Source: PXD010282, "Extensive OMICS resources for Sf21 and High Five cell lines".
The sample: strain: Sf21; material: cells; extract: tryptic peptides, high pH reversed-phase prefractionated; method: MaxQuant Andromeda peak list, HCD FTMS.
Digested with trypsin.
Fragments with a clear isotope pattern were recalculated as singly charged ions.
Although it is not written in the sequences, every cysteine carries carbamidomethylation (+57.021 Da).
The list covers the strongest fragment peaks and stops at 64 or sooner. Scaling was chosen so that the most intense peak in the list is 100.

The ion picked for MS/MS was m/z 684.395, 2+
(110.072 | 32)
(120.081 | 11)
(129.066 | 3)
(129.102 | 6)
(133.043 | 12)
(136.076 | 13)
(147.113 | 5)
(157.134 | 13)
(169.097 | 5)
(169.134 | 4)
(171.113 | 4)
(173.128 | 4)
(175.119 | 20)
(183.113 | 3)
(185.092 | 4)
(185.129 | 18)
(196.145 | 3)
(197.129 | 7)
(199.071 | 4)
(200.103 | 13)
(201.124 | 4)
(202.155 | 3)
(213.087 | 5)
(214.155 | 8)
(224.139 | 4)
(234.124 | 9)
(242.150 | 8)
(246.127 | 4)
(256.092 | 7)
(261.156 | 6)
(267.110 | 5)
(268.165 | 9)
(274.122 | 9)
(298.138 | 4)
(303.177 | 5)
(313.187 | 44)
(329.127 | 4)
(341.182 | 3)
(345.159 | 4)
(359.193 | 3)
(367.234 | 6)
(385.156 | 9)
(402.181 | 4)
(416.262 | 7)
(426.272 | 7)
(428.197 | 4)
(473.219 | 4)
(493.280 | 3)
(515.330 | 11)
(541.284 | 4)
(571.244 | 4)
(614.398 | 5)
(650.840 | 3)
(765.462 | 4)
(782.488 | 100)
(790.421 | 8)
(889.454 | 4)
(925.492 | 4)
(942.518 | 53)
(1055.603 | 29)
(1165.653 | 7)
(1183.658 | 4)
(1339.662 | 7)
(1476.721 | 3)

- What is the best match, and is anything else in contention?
  LAQLCPAVVLQR (prob. 99%)

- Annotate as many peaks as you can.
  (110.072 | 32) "?"
(120.081 | 11) "?"
(129.066 | 3) "?"
(129.102 | 6) "?"
(133.043 | 12) "imm(C(cam))"
(136.076 | 13) "?"
(147.113 | 5) "?"
(157.134 | 13) "a2"
(169.097 | 5) "internal PA"
(169.134 | 4) "?"
(171.113 | 4) "internal AV"
(173.128 | 4) "?"
(175.119 | 20) "y1"
(183.113 | 3) "?"
(185.092 | 4) "?"
(185.129 | 18) "b2"
(196.145 | 3) "?"
(197.129 | 7) "?"
(199.071 | 4) "?"
(200.103 | 13) "internal AQ"
(201.124 | 4) "?"
(202.155 | 3) "?"
(213.087 | 5) "?"
(214.155 | 8) "internal QL-28"
(224.139 | 4) "?"
(234.124 | 9) "?"
(242.150 | 8) "internal QL"
(246.127 | 4) "internal LC-28"
(256.092 | 7) "?"
(261.156 | 6) "?"
(267.110 | 5) "?"
(268.165 | 9) "internal PAV"
(274.122 | 9) "internal LC"
(298.138 | 4) "?"
(303.177 | 5) "y2"
(313.187 | 44) "b3"
(329.127 | 4) "internal CPA"
(341.182 | 3) "?"
(345.159 | 4) "?"
(359.193 | 3) "?"
(367.234 | 6) "internal PAVV"
(385.156 | 9) "?"
(402.181 | 4) "internal QLC"
(416.262 | 7) "y3"
(426.272 | 7) "b4"
(428.197 | 4) "internal CPAV"
(473.219 | 4) "internal AQLC"
(493.280 | 3) "?"
(515.330 | 11) "y4"
(541.284 | 4) "?"
(571.244 | 4) "?"
(614.398 | 5) "y5"
(650.840 | 3) "?"
(765.462 | 4) "y7-17"
(782.488 | 100) "y7"
(790.421 | 8) "?"
(889.454 | 4) "?"
(925.492 | 4) "y8-17"
(942.518 | 53) "y8"
(1055.603 | 29) "y9"
(1165.653 | 7) "?"
(1183.658 | 4) "y10"
(1339.662 | 7) "?"
(1476.721 | 3) "?"

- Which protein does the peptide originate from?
  Cullin-associated NEDD8-dissociated protein 1 (LOC118274220, A0A2H1WDM1, Spodoptera frugiperda), residues 1151 to 1162.